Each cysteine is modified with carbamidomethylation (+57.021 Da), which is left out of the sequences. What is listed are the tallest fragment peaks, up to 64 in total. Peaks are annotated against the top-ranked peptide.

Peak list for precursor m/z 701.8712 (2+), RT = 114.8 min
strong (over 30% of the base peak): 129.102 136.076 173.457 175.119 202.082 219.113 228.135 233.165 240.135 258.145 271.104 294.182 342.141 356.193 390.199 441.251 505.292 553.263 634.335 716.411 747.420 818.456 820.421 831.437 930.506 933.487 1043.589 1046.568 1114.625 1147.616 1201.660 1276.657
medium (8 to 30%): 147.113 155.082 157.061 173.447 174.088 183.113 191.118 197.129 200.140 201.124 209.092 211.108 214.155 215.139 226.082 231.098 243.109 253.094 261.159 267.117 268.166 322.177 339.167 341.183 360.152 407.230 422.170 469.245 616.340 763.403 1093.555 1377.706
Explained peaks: 174.088: a2, 175.119: y1, 202.082: b2, 271.104: b3-H2O, 342.141: b4-H2O, 360.152: b4, 716.411: y5, 831.437: y6, 930.506: y7, 1043.589: y8, 1114.625: y9, 1201.660: y10
Matches:
#1 NSSAIVDWLIER (0.99)
Calculated monoisotopic mass: 1401.7252 Da
Intensity explained: 26%
Backbone bonds with an ion: 7 of 11
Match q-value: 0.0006
Neutral mass: 1401.728 Da
Peptide ends: one end was not made by the enzyme
Order not fixed by the main ion series: N1-S2, W8-E11

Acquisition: Sample organism: Fusobacterium nucleatum subsp. nucleatum ATCC 23726. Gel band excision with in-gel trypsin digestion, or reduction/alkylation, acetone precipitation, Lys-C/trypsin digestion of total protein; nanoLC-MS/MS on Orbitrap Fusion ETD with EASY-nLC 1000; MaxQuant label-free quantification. Sample conditions: strain: ATCC 23726; material: cells; genome: NZ_CP028109.1. enzyme=trypsin. Fragmentation was carried out by HCD, with Orbitrap Fusion as the instrument.